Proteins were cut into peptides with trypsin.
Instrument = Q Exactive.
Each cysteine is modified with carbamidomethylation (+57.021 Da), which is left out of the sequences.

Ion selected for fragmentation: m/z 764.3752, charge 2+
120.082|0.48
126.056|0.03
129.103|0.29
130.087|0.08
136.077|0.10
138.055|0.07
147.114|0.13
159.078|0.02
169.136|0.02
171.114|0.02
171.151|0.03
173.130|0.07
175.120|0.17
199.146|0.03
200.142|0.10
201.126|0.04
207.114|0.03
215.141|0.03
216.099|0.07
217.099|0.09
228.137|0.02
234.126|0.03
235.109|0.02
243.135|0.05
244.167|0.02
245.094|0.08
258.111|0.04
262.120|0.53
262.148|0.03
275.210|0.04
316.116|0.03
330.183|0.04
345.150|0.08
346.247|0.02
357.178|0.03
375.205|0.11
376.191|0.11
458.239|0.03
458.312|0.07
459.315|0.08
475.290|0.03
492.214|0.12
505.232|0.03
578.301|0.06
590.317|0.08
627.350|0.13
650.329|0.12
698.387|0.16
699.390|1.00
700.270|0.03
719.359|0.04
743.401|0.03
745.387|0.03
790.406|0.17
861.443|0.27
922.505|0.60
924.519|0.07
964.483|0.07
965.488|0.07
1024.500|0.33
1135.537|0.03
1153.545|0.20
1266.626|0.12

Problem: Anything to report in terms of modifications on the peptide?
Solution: No reportable modification.

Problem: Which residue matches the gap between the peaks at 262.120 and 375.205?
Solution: A gap of 113.085 fits leucine or isoleucine (L/I), residue mass 113.084.

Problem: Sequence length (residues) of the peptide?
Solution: Its length is 13 residues.

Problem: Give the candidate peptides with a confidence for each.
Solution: FNLEYAAEDEAKK [0.99]

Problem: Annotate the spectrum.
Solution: 147.11: y1 +K, 275.21: y2 +K, 346.25: y3 +A, 475.29: y4 +E, 590.32: y5 +D, 719.36: y6 +E, 790.41: y7 +A, 861.44: y8 +A, 1024.50: y9 +Y, 1153.55: y10 +E, 1266.63: y11 +L, 262.12: b2 +FN, 375.21: b3 +L, 129.10: y1-H2O, 130.09: y1-NH3, 1135.54: y10-H2O, 245.09: b2-NH3, 234.13: a2, 200.14: AK internal, 207.11: YA-CO internal, 215.14: LE-CO internal, 228.14: NL internal, 235.11: YA internal, 243.14: LE internal, 316.12: AED internal, 357.18: NLE internal, 120.08: imm. F, 136.08: imm. Y

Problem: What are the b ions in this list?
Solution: b2 and b3.

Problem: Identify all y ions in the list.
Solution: y1, y2, y3, y4, y5, y6, y7, y8, y9, y10 and y11.